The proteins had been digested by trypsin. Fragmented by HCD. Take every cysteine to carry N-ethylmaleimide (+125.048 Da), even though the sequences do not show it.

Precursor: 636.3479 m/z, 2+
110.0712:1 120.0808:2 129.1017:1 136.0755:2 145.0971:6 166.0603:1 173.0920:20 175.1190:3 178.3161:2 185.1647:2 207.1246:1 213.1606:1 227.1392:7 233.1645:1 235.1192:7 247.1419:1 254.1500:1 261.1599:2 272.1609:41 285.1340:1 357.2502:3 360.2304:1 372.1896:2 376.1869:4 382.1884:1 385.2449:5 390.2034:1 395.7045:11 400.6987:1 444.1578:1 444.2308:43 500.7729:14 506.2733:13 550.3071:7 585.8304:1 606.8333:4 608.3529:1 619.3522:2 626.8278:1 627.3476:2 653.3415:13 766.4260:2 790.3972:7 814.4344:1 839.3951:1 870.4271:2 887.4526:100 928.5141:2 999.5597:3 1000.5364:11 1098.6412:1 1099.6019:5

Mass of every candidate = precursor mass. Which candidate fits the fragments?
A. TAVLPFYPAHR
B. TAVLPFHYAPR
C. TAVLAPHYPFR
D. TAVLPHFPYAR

TAVLPHFPYAR, listed as D.

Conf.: 99%
Peak assignments: y7 (887.4526), y7^2+ (444.2308), b3 (272.1609), b2 (173.0920), y8^2+ (500.7729), y5 (653.3415), y4 (506.2733), y8 (1000.5364), y6^2+ (395.7045), y6 (790.3972), y9^2+ (550.3071), internal-PH (235.1192), a2 (145.0971), b4 (385.2449), y9 (1099.6019), a4 (357.2502), y1 (175.1190), y7-17 (870.4271), precursor-18^2+ (627.3476), F immonium (120.0808), b6 (619.3522), Y immonium (136.0755), internal-VL-28 (185.1647), b7 (766.4260), H immonium (110.0712), internal-PHF (382.1884), y10^2+ (585.8304), b3-18 (254.1500), internal-VL (213.1606), internal-PH-28 (207.1246), internal-HF (285.1340)